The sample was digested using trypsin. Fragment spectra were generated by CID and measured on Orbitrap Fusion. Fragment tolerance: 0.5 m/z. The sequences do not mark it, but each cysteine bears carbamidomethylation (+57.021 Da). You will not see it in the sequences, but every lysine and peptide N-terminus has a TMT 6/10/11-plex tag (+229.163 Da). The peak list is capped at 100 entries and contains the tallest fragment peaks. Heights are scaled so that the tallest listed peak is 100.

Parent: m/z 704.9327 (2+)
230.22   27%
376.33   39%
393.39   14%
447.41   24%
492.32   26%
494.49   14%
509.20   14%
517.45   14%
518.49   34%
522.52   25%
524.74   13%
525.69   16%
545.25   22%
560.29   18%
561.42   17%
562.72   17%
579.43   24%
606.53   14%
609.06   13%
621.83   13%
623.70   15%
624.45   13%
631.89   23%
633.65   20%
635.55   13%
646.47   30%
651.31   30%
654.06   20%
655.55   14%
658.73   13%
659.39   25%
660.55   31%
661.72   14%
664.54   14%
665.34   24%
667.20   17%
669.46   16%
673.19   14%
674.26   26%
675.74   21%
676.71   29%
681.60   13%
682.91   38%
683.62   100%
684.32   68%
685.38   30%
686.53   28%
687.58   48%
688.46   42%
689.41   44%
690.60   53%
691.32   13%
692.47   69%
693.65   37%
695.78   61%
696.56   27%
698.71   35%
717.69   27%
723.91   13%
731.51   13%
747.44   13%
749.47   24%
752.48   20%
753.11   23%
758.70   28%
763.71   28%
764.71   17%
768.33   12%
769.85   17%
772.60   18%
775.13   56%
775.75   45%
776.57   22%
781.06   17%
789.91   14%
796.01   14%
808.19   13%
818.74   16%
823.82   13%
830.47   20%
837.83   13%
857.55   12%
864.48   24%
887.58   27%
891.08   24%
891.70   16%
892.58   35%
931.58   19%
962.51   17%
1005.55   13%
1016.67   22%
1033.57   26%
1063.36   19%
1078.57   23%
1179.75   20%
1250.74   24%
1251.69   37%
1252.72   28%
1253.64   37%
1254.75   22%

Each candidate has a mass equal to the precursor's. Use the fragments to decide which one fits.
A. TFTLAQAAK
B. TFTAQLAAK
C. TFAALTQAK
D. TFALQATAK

(A)

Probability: 0.99
Ions assigned:
b4	692.47
p-H2O++	695.78
y1	376.33
b4 13C	693.65
y3	518.49
y4	646.47
b8	1033.57
y2	447.41
b3	579.43
y8	1078.57
y6	830.47
y7	931.58
b7	962.51